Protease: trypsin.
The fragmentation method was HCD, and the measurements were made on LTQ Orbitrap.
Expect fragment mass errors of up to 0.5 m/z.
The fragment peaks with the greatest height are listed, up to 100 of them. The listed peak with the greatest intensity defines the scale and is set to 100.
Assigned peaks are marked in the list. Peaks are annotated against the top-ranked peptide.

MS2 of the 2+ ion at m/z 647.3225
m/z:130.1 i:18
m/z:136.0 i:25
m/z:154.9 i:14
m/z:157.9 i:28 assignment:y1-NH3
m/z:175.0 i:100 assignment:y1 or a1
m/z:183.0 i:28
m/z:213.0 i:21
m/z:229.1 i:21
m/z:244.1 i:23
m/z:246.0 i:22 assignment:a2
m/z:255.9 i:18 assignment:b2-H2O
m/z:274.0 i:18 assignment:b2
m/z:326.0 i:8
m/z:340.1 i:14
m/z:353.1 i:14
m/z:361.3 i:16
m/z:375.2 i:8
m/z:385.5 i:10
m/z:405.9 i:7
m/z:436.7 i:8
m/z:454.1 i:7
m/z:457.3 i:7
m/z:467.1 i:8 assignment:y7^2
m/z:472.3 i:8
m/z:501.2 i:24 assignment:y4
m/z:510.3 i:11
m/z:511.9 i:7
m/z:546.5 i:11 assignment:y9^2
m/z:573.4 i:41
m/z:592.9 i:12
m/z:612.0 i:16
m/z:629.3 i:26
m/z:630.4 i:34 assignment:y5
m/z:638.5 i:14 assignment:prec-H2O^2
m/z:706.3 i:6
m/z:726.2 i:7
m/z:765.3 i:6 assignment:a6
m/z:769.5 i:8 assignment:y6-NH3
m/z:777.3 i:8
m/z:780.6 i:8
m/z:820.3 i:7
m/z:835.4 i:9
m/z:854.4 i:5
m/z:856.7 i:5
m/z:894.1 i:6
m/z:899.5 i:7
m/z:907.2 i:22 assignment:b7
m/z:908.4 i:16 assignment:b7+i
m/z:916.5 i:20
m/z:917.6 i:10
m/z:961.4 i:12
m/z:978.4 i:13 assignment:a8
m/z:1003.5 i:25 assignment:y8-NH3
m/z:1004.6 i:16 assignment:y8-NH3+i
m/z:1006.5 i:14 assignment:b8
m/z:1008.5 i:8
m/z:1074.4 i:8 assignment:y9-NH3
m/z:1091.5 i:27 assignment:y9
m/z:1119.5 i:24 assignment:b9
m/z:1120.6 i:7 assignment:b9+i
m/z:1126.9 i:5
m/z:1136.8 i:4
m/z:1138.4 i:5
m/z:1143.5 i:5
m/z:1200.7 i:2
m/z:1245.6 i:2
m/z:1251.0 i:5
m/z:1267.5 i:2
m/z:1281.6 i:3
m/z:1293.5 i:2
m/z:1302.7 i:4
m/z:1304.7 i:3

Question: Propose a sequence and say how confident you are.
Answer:
1) [Acetyl]-C[Carbamidomethyl]ASFRENVLR [0.90]

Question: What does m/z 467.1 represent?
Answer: m/z 467.1: y7^2, the last 7 residues (FRENVLR), charge 2+.

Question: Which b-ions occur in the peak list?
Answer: b2, b7, b8 and b9.

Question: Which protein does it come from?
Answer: Serotransferrin (TF, Q29443, Bos taurus), residues 38 to 47.